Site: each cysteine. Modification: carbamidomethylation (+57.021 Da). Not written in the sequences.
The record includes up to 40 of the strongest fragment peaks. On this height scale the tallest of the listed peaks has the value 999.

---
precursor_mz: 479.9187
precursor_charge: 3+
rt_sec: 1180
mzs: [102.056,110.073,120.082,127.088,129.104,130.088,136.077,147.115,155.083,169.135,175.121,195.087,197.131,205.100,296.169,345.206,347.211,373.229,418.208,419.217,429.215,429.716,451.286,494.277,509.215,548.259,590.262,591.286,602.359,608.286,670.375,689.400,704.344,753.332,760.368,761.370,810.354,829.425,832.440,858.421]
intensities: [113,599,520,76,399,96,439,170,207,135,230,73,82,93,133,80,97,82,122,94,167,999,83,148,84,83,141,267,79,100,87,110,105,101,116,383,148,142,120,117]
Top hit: EDYELVSTKPTR
Posterior probability: 0.90
Could also be: none found
Molecular formula: C62H100N16O23
Theoretical neutral mass: 1436.7147 Da
Intensity explained: 16%
Cleavages seen: 5 of 11
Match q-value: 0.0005
Protein: Receptor-interacting serine/threonine-protein kinase 2 (RIPK2, O43353)
Protein positions: 472-483
Species: Homo sapiens
Observed mass: 1436.734 Da
Ion assignments: 102.056: a1+ | 136.077: imm. Y | 175.121: y1+ | 345.206: y6++ | 373.229: y3+ | 451.286: y8++ | 602.359: y5+ | 689.400: y6+

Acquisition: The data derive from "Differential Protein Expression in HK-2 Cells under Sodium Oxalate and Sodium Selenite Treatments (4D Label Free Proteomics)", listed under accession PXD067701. Sample from Homo sapiens. Digestion was done with trypsin. Mass spectrometer Q Exactive, fragmentation HCD.